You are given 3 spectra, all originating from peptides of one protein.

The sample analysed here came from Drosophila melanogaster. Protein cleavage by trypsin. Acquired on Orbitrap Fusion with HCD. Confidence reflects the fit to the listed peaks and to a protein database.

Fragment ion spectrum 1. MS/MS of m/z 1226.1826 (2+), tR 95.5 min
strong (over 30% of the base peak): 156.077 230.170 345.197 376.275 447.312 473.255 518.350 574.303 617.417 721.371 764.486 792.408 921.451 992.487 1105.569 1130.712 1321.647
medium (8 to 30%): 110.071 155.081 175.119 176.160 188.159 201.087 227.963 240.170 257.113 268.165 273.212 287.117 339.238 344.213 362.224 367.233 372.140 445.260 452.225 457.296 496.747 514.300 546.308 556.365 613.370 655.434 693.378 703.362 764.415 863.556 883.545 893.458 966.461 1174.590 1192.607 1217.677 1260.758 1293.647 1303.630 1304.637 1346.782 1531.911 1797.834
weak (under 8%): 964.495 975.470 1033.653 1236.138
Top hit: [TMT6plex]-DQTFAEALSEPGLVFVAAK[TMT6plex]
Confidence in the match: very high
Competing matches: none in contention
Identified fragments:
- y1, 376.28
- y2, 447.31
- y3, 518.35
- y4, 617.42
- y5, 764.49
- y6, 863.56
- y8, 1033.65
- y9, 1130.71
- y11, 1346.78
- b1, 345.20
- b2, 473.26
- b3, 574.30
- b4, 721.37
- b5, 792.41
- b6, 921.45
- b7, 992.49
- b8, 1105.57
- b9, 1192.61
- b10, 1321.65
- b4-H2O, 703.36
- b7-NH3, 975.47
- b9-H2O, 1174.59
- b10-H2O, 1303.63
- a2, 445.26
- a3, 546.31
- a4, 693.38
- a5, 764.42
- a6, 893.46
- a7, 964.50
- a10, 1293.65
- p-NH3++, 1217.68
- int PG, 155.08
- int AE, 201.09
- int PGL, 268.17
- int PGLV, 367.23
- int PGLVF, 514.30
- int PGLVFV, 613.37
- intact tag, 230.17
- b10-H2O iso1, 1304.64

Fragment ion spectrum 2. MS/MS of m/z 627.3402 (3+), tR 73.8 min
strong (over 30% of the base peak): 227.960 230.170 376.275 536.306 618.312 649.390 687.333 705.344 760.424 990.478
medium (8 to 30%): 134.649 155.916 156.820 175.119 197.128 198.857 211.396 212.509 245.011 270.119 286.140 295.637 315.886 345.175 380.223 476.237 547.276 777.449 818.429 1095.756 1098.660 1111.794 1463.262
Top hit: [TMT6plex]-MDAASIGDLQLC[Carbamidomethyl]K[TMT6plex]
Confidence in the match: very high
Competing matches: none in contention
Identified fragments:
- y1, 376.28
- y2, 536.31
- y3, 649.39
- y4, 777.45
- b2, 476.24
- b3, 547.28
- b4, 618.31
- b5, 705.34
- b6, 818.43
- b8, 990.48
- y4-NH3, 760.42
- b5-H2O, 687.33
- int IGD, 286.14
- intact tag, 230.17

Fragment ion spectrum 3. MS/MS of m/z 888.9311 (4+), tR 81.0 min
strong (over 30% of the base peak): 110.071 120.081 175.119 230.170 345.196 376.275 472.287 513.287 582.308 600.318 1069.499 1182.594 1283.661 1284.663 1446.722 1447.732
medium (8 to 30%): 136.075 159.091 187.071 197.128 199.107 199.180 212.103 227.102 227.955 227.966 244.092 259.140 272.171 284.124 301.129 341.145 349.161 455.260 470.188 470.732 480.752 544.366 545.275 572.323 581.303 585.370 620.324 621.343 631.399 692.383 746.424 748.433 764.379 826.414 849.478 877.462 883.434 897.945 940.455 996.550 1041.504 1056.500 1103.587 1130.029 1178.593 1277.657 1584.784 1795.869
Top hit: [TMT6plex]-DPASPEGGEIIFGGSDPNHYTGEFTYLPVTR
Confidence in the match: very high
Competing matches: none in contention
Identified fragments:
- y1, 175.12
- y4, 472.29
- y5, 585.37
- y6, 748.43
- y7, 849.48
- y8, 996.55
- y11, 1283.66
- y12, 1446.72
- y15++, 897.95
- b1, 345.20
- b3, 513.29
- b4, 600.32
- b6, 826.41
- b7, 883.43
- b8, 940.46
- b9, 1069.50
- y2-NH3, 259.14
- y4-NH3, 455.26
- b4-H2O, 582.31
- b11-H2O, 1277.66
- a4, 572.32
- a9, 1041.50
- int EG, 187.07
- int PV, 197.13
- int PE-CO, 199.11
- int PN, 212.10
- int PE, 227.10
- int EGG, 244.09
- int PEG, 284.12
- int HY, 301.13
- int PEGG, 341.15
- int PNH, 349.16
- int PEGGE, 470.19
- imm. H, 110.07
- imm. F, 120.08
- imm. Y, 136.08
- intact tag, 230.17
- y11 iso1, 1284.66
- y12 iso1, 1447.73

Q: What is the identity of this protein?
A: Cathepsin D (cathD, Q7K485).

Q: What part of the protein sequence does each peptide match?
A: DQTFAEALSEPGLVFVAAK (159-177), DPASPEGGEIIFGGSDPNHYTGEFTYLPVTR (219-249), MDAASIGDLQLCK (257-269).

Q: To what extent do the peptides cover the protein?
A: covered=63; length=392 residues; coverage=16%